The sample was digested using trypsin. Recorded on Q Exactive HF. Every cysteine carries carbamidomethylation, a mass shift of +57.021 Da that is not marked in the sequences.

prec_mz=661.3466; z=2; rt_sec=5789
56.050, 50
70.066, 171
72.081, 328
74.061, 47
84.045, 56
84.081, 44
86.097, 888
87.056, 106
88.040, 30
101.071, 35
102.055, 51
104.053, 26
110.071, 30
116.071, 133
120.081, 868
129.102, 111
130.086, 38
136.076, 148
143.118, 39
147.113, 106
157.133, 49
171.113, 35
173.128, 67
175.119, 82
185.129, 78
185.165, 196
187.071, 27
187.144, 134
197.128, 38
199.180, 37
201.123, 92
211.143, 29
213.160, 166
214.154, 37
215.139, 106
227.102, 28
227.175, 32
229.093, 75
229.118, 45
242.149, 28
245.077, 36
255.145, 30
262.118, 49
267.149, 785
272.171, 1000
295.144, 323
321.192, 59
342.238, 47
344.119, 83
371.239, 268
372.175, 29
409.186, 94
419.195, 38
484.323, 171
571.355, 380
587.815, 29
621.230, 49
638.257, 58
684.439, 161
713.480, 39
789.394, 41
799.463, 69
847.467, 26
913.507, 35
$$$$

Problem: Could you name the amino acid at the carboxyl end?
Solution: Arginine (R)

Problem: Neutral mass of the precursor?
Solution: M = (m/z − 1.00728) × 2 = 1320.679 Da.

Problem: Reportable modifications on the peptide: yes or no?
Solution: No.

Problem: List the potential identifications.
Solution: FFNNDLSLVPR - 0.99

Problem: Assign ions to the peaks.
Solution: 272.17 y2 | 86.10 L/I immonium | 120.08 F immonium | 267.15 a2 | 571.36 y5 | 72.08 V immonium | 295.14 b2 | 371.24 y3 | 185.17 internal LV-28 | 70.07 P immonium | 484.32 y4 | 213.16 internal LV | 684.44 y6 | 87.06 N immonium | 409.19 b3 | 201.12 internal LS | 344.12 internal NND | 175.12 y1 | 229.09 internal NN | 799.46 y7 | 173.13 internal LS-28 | 638.26 b5 | 621.23 b5-17 | 262.12 internal FN | 229.12 internal DL | 197.13 internal VP | 913.51 y8 | 88.04 D immonium | 255.15 y2-17 | 587.82 y10^2+

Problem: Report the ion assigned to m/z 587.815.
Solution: Peak m/z 587.815 -> y10^2+: the last 10 residues (FNNDLSLVPR), charge 2+.